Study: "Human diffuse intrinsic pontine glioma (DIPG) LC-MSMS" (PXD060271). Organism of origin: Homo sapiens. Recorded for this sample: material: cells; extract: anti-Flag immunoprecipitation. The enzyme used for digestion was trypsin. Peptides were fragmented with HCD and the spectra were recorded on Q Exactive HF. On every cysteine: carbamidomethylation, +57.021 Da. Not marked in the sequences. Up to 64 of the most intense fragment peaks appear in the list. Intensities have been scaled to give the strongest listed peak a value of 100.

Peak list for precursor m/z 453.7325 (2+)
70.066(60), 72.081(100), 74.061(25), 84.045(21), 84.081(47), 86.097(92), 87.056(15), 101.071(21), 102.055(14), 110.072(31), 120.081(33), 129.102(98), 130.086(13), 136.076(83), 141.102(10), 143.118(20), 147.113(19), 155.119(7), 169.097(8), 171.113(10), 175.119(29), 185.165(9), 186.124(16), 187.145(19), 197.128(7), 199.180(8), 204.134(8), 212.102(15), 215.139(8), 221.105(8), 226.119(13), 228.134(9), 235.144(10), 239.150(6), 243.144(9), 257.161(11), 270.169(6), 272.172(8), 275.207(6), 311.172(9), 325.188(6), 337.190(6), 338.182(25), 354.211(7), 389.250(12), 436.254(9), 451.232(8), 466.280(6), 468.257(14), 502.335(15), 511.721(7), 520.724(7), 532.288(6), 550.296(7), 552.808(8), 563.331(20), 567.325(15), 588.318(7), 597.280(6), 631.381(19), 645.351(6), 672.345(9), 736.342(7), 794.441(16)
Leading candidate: VAGM[Oxidation]LM[Oxidation]PR
How sure: 0.99
Also possible: none
Mods: oxidation on M4 and oxidation on M6
Formula: C37H67N11O11S2
Calculated monoisotopic mass: 905.4463 Da
Matched intensity: 30%
Cleavages seen: 5 of 7
Protein's organism: Homo sapiens
Neutral mass: 905.450 Da
Order not shown by the fragments: V1-A2, L5-M6
Assignments:
70.066(60) "immonium P", 72.081(100) "immonium V", 74.061(25) "?", 84.045(21) "?", 84.081(47) "?", 86.097(92) "immonium L/I", 87.056(15) "?", 101.071(21) "?", 102.055(14) "?", 110.072(31) "?", 120.081(33) "?", 129.102(98) "?", 130.086(13) "?", 136.076(83) "?", 141.102(10) "?", 143.118(20) "a2", 147.113(19) "?", 155.119(7) "?", 169.097(8) "?", 171.113(10) "b2", 175.119(29) "y1", 185.165(9) "?", 186.124(16) "?", 187.145(19) "?", 197.128(7) "?", 199.180(8) "?", 204.134(8) "?", 212.102(15) "?", 215.139(8) "?", 221.105(8) "?", 226.119(13) "?", 228.134(9) "b3", 235.144(10) "?", 239.150(6) "?", 243.144(9) "?", 257.161(11) "?", 270.169(6) "?", 272.172(8) "y2", 275.207(6) "?", 311.172(9) "b4-CH4SO", 325.188(6) "?", 337.190(6) "?", 338.182(25) "?", 354.211(7) "?", 389.250(12) "?", 436.254(9) "?", 451.232(8) "?", 466.280(6) "?", 468.257(14) "?", 502.335(15) "?", 511.721(7) "?", 520.724(7) "?", 532.288(6) "y4", 550.296(7) "?", 552.808(8) "?", 563.331(20) "?", 567.325(15) "?", 588.318(7) "?", 597.280(6) "?", 631.381(19) "?", 645.351(6) "?", 672.345(9) "y6-CH4SO", 736.342(7) "y6", 794.441(16) "?"